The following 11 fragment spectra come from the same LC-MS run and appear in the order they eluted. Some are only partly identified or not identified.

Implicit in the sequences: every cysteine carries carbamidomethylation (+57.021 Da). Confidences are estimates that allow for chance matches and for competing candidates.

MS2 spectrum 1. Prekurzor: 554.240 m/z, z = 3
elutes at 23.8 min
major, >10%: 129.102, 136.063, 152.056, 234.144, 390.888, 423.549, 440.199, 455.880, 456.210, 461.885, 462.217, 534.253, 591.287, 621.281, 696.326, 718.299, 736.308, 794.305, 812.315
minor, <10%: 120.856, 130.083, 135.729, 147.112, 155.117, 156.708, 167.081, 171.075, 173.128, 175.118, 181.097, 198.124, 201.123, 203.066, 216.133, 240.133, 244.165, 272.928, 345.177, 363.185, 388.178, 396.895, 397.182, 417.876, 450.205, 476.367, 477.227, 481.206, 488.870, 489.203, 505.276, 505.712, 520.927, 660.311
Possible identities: {"KSS[Phospho]PSTGSLDSGNESK": "low", "KS[Phospho]SPSTGSLDSGNESK": "very low", "KSSPS[Phospho]TGSLDSGNESK": "very low", "KSSPST[Phospho]GSLDSGNESK": "very low"}
Fragment ions (first sequence):
147.112 → y1 +K
234.144 → y2 +S
363.185 → y3 +E
477.227 → y4 +N
534.253 → y5 +G
621.281 → y6 +S
736.308 → y7 +D
216.133 → b2 +KS
812.315 → b8
129.102 → y1-H2O
345.177 → y3-H2O
718.299 → y7-H2O
198.124 → b2-H2O
794.305 → b8-H2O
173.128 → int SL-CO
201.123 → int SL
203.066 → int DS

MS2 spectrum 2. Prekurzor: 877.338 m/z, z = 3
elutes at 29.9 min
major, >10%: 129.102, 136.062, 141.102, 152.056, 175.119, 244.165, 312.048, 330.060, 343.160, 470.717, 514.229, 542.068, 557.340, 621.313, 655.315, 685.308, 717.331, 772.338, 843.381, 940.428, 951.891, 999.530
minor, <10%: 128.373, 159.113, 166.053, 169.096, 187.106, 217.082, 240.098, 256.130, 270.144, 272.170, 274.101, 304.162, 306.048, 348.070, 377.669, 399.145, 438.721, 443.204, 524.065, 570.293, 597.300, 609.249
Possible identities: {"VSTGDTS[Phospho]PCGTEEDSSPASPM[Oxidation]HER": "medium", "VSTGDT[Phospho]SPCGTEEDSSPASPM[Oxidation]HER": "very low", "VS[Phospho]TGDTSPCGTEEDSSPASPM[Oxidation]HER": "very low"}
Fragment ions (first sequence):
175.119 → y1 +R
304.162 → y2 +E
685.308 → y5 +PM[Oxidation]H
343.160 → y5^2+
772.338 → y6 +S
843.381 → y7 +A
940.428 → y8 +P
470.717 → y8^2+
514.229 → y9^2+ +S
951.891 → y17^2+
187.106 → b2 +VS
621.313 → y5-CH4SO
377.669 → y6-H2O^2+
438.721 → y8-CH4SO^2+
169.096 → b2-H2O
270.144 → b3-H2O
159.113 → a2
256.130 → int SPA
274.101 → int TGD

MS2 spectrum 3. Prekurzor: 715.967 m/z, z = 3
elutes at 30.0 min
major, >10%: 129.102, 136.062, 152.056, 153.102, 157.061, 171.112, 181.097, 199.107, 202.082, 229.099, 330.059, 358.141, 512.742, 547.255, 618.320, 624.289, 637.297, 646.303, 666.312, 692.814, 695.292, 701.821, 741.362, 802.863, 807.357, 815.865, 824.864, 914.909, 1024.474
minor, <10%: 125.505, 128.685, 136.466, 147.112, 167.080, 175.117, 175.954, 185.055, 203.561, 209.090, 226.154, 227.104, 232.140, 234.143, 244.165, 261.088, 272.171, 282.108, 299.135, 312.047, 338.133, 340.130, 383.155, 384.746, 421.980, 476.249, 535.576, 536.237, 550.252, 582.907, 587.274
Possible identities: {"SNPTPMEPTS[Phospho]PGEHQQNSK": "fairly high"}
Fragment ions:
147.112 → y1 +K
234.143 → y2 +S
476.249 → y4 +QN
741.362 → y6 +HQ
1024.474 → y9 +PGE
512.742 → y9^2+
695.292 → y12^2+ +PTS[Phospho]
202.082 → b2 +SN
299.135 → b3 +P
129.102 → y1-H2O
587.274 → y5-NH3
547.255 → y10-H3PO4^2+
646.303 → y12-H3PO4^2+
824.864 → y15-H3PO4^2+
185.055 → b2-NH3
282.108 → b3-NH3
383.155 → b4-NH3
340.130 → int PME-H2O
358.141 → int PME

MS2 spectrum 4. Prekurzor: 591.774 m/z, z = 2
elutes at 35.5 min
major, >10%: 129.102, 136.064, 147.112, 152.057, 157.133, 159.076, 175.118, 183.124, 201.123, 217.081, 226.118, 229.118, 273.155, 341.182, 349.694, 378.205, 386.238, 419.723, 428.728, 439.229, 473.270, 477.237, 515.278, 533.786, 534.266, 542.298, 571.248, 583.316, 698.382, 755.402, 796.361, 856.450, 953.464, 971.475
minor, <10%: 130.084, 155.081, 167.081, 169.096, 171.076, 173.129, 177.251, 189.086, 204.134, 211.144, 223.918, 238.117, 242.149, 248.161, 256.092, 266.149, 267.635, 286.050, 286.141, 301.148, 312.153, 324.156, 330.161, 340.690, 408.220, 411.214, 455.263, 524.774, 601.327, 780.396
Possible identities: {"LDTGPQSLS[Phospho]GK": "high"}
Fragment ions:
147.112 → y1 +K
204.134 → y2 +G
571.248 → y5 +SLS[Phospho]
796.361 → y7 +PQ
229.118 → b2 +LD
129.102 → y1-H2O
130.084 → y1-NH3
273.155 → y3-H3PO4
386.238 → y4-H3PO4
473.270 → y5-H3PO4
601.327 → y6-H3PO4
698.382 → y7-H3PO4
349.694 → y7-H3PO4^2+
755.402 → y8-H3PO4
378.205 → y8-H3PO4^2+
856.450 → y9-H3PO4
428.728 → y9-H3PO4^2+
971.475 → y10-H3PO4
312.153 → b3-H2O
201.123 → a2
155.081 → int GP
159.076 → int TG
189.086 → int DT-CO
217.081 → int DT
226.118 → int PQ

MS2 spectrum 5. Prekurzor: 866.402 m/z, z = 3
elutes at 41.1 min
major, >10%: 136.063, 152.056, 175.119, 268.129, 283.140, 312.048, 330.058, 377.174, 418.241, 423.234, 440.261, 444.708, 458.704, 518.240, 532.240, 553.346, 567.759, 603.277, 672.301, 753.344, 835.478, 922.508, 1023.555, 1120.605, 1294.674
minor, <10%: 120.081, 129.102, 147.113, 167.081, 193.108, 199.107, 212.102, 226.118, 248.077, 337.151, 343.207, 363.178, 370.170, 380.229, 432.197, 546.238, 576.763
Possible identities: {"AS[Phospho]PGHSPHYFAASSPTSPNALPPAR": "low", "ASPGHS[Phospho]PHYFAASSPTSPNALPPAR": "low"}
Fragment ions (first sequence):
175.119 → y1 +R
343.207 → y3 +PA
440.261 → y4 +P
553.346 → y5 +L
835.478 → y8 +PNA
418.241 → y8^2+
922.508 → y9 +S
1023.555 → y10 +T
1120.605 → y11 +P
1294.674 → y13 +SS
423.234 → y4-NH3
432.197 → b5-H3PO4
753.344 → b8-H3PO4
377.174 → b8-H3PO4^2+
458.704 → b9-H3PO4^2+
532.240 → b10-H3PO4^2+
567.759 → b11-H3PO4^2+
603.277 → b12-H3PO4^2+
199.107 → int PT
212.102 → int PN
283.140 → int PNA
370.170 → int SPNA
120.081 → Imm-F

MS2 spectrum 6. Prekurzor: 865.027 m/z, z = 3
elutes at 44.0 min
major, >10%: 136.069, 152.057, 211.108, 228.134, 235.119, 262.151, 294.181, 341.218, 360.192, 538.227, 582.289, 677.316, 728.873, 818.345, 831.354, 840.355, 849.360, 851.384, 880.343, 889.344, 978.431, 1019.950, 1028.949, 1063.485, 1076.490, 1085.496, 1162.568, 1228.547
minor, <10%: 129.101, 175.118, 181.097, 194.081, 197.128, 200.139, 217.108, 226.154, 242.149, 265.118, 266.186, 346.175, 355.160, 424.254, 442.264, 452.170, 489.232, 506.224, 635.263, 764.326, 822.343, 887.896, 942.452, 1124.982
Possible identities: {"VQLTYLPHGCPKTS[Phospho]S[Phospho]EEEDSR": "very low", "VQLTYLPHGCPKT[Phospho]SS[Phospho]EEEDSR": "very low", "VQLTYLPHGCPKT[Phospho]S[Phospho]SEEEDSR": "very low"}
Fragment ions (first sequence):
175.118 → y1 +R
262.151 → y2 +S
506.224 → y4 +ED
635.263 → y5 +E
228.134 → b2 +VQ
341.218 → b3 +L
442.264 → b4 +T
889.344 → y15-H3PO4^2+
211.108 → b2-NH3
424.254 → b4-H2O
200.139 → a2
452.170 → int PHGC
677.316 → int PHGCPK

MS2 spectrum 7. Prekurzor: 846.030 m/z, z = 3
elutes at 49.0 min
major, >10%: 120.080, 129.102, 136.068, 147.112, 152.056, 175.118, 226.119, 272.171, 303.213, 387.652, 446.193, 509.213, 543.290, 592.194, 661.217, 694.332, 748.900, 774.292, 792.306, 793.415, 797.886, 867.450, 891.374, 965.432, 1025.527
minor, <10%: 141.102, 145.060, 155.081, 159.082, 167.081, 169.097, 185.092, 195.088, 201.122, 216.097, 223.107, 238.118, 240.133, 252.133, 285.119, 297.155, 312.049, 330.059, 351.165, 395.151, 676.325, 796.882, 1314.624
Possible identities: {"HGS[Phospho]MVSLVSGASGYSATSTSS[Phospho]FKK": "very low", "HGS[Phospho]MVSLVSGASGYSATSTS[Phospho]SFKK": "very low", "HGS[Phospho]MVSLVSGASGYSATS[Phospho]TSSFKK": "very low", "HGS[Phospho]MVSLVSGASGYSATST[Phospho]SSFKK": "very low"}
Fragment ions (first sequence):
147.112 → y1 +K
965.432 → y8
195.088 → b2 +HG
592.194 → b5 +S[Phospho]MV
792.306 → b7 +SL
891.374 → b8 +V
446.193 → b8^2+
129.102 → y1-H2O
867.450 → y8-H3PO4
1025.527 → y10-H3PO4
395.151 → b4-H3PO4
661.217 → b6-H2O
694.332 → b7-H3PO4
774.292 → b7-H2O
387.652 → b7-H2O^2+
509.213 → b10-H2O^2+
216.097 → int SGA
120.080 → Imm-F

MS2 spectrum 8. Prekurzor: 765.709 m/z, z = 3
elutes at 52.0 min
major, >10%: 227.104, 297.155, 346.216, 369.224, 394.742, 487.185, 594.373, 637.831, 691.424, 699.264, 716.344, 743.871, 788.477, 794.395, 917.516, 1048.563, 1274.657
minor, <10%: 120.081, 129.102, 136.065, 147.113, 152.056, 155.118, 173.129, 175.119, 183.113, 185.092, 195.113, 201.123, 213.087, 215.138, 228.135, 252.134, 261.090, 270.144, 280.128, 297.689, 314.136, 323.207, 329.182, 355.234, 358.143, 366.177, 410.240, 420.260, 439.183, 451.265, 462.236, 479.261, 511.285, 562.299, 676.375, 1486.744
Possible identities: {"LSS[Phospho]LNLTPDPEMEPPPKPPR": "medium", "LS[Phospho]SLNLTPDPEMEPPPKPPR": "very low"}
Fragment ions (first sequence):
175.119 → y1 +R
369.224 → y3 +PP
594.373 → y5 +PK
297.689 → y5^2+
691.424 → y6 +P
346.216 → y6^2+
788.477 → y7 +P
394.742 → y7^2+
917.516 → y8 +E
1048.563 → y9 +M
1274.657 → y11 +PE
637.831 → y11^2+
1486.744 → y13 +PD
743.871 → y13^2+
794.395 → y14^2+ +T
201.123 → b2 +LS
183.113 → b2-H2O
270.144 → b3-H3PO4
173.129 → a2
185.092 → int PD-CO
195.113 → int PP
213.087 → int PD
215.138 → int LT
227.104 → int PE
228.135 → int LN
261.090 → int EM
314.136 → int TPD
323.207 → int PPK
329.182 → int NLT
358.143 → int PEM
420.260 → int PPPK
439.183 → int PDPE
487.185 → int PEME
699.264 → int PDPEME

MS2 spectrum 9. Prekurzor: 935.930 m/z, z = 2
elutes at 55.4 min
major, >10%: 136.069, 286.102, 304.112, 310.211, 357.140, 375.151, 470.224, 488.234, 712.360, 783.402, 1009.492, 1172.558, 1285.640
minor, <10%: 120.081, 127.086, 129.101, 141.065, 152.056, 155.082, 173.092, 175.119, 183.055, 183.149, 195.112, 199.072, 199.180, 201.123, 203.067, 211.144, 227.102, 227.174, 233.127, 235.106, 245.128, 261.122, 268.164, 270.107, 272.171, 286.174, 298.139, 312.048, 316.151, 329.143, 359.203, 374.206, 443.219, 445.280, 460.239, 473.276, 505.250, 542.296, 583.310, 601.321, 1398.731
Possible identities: {"SDTAIIYPEAPEELS[Phospho]R": "fairly high"}
Fragment ions:
175.119 → y1 +R
203.067 → b2 +SD
304.112 → b3 +T
375.151 → b4 +A
488.234 → b5 +I
601.321 → b6 +I
712.360 → y6-H3PO4
783.402 → y7-H3PO4
1009.492 → y9-H3PO4
505.250 → y9-H3PO4^2+
1172.558 → y10-H3PO4
1285.640 → y11-H3PO4
1398.731 → y12-H3PO4
286.102 → b3-H2O
357.140 → b4-H2O
470.224 → b5-H2O
583.310 → b6-H2O
460.239 → a5
155.082 → int TA-H2O
173.092 → int TA
199.180 → int II-CO
227.102 → int PE
227.174 → int II
233.127 → int YP-CO
261.122 → int YP
268.164 → int TAI-H2O
286.174 → int TAI
298.139 → int PEA
374.206 → int IYP

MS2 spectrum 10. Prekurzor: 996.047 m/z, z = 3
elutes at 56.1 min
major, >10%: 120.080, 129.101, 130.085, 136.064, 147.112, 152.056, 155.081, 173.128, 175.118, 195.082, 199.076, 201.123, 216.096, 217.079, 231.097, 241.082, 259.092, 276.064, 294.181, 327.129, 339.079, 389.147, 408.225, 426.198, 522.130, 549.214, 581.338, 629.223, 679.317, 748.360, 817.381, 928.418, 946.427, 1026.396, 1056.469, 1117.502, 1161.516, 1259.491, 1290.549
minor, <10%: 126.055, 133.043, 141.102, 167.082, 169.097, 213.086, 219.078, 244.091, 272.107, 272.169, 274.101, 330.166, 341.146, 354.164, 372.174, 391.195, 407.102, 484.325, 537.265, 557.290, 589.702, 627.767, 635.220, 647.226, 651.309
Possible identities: {"EEICDMDSSEAMSLESQES[Phospho]PNENFK": "high"}
Fragment ions:
147.112 → y1 +K
294.181 → y2 +F
408.225 → y3 +N
537.265 → y4 +E
651.309 → y5 +N
748.360 → y6 +P
1259.491 → y10
259.092 → b2 +EE
372.174 → b3 +I
647.226 → b5 +CD
129.101 → y1-H2O
130.085 → y1-NH3
391.195 → y3-NH3
817.381 → y7-H3PO4
946.427 → y8-H3PO4
1026.396 → y8-H2O
1161.516 → y10-H3PO4
1290.549 → y11-H3PO4
241.082 → b2-H2O
354.164 → b3-H2O
629.223 → b5-H2O
231.097 → a2
173.128 → int SL-CO
201.123 → int SL
216.096 → int SQ
217.079 → int SE
219.078 → int MS
244.091 → int NE
276.064 → int CD
330.166 → int SLE
341.146 → int PNE
389.147 → int ICD
407.102 → int CDM
522.130 → int CDMD
120.080 → Imm-F
133.043 → Imm-C(cam)

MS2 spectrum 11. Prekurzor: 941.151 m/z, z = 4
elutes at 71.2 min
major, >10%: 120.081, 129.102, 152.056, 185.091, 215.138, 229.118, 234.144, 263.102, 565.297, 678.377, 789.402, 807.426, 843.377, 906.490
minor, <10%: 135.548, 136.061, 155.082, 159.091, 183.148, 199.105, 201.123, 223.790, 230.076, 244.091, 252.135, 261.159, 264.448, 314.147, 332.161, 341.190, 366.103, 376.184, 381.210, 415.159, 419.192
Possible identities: {"VEKDYNDLFDGDDMS[Phospho]NAGDFLNDNAVEIPSFSK": "low", "VEKDY[Phospho]NDLFDGDDMSNAGDFLNDNAVEIPSFSK": "very low"}
Fragment ions (first sequence):
234.144 → y2 +SK
381.210 → y3 +F
565.297 → y5 +PS
678.377 → y6 +I
807.426 → y7 +E
906.490 → y8 +V
229.118 → b2 +VE
129.102 → y1-H2O
789.402 → y7-H2O
201.123 → a2
185.091 → int PS
230.076 → int ND
244.091 → int AGD
261.159 → int LF
263.102 → int FD
314.147 → int PSF-H2O
332.161 → int PSF
376.184 → int DLF
415.159 → int NDNA
419.192 → int PSFS
120.081 → Imm-F

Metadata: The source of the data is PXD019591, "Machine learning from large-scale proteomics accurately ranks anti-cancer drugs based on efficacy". The origin of the sample is Homo sapiens. Sample details: material: cancer cell line. The protein sample was treated with trypsin for digestion. Note that the instrument was Q Exactive Plus.